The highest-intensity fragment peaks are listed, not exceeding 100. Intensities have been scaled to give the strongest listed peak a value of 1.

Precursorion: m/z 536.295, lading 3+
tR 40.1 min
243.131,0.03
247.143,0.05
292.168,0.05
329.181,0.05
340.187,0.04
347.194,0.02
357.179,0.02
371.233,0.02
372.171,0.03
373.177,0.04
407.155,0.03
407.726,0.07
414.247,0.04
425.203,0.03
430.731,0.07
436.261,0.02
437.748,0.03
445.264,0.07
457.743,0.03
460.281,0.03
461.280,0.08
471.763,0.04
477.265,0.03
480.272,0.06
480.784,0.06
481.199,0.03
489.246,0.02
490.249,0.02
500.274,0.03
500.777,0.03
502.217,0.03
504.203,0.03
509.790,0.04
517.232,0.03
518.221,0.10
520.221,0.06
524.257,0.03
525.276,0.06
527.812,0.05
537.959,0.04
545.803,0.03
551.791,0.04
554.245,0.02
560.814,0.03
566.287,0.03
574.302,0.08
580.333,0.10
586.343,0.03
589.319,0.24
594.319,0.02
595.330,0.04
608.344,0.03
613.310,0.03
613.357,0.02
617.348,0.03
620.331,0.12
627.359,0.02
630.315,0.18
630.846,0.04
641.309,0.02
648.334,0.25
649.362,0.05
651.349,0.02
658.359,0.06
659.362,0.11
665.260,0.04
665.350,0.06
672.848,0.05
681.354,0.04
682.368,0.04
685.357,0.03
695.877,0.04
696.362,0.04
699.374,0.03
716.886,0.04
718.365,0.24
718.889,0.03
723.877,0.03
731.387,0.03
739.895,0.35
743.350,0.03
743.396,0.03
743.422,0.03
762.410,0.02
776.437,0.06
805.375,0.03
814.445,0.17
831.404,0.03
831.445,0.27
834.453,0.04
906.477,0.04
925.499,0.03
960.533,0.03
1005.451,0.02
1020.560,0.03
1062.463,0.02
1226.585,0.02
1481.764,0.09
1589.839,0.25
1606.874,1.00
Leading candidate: KYQDIKLEELEAK, 0.99
PTMs: none; Chemical formula: C72H119N17O24; Calculated mass: 1605.8614 Da; Share of listed intensity explained: 53%; Bond coverage: 9 of 12; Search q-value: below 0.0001; Protein's organism: Flavobacterium johnsoniae; Order taken from the database: D4-I5, E11-K13
Fragment ions: precursor at 1606.874, y12 2+ at 739.895, y7 at 831.445, b5 at 648.334, y5 at 589.319, y6 at 718.365, b5-H2O at 630.315, b4-NH3 at 518.221, b9 2+ at 574.302, b7 2+ at 445.264, y8 2+ at 480.272, y11 2+ at 658.359, b6 at 776.437, y9-H2O 2+ at 527.812, y3-H2O at 329.181, y11-H2O 2+ at 649.362, b2 at 292.168, b10 2+ at 630.846, y8-NH3 2+ at 471.763, b8 2+ at 509.790, b8-H2O 2+ at 500.777, y4 at 460.281, y12-NH3 2+ at 731.387, int KLEE at 500.274, b4-H2O at 517.232, int YQD at 407.155, b7-H2O 2+ at 436.261, int QDI at 357.179, y3 at 347.194, y10 2+ at 594.319

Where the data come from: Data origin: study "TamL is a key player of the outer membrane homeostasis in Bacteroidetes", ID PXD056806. Sampled organism(s): Flavobacterium johnsoniae. Sample conditions: medium: CYE medium. The proteins were cleaved with trypsin. Instrument of acquisition: timsTOF Pro.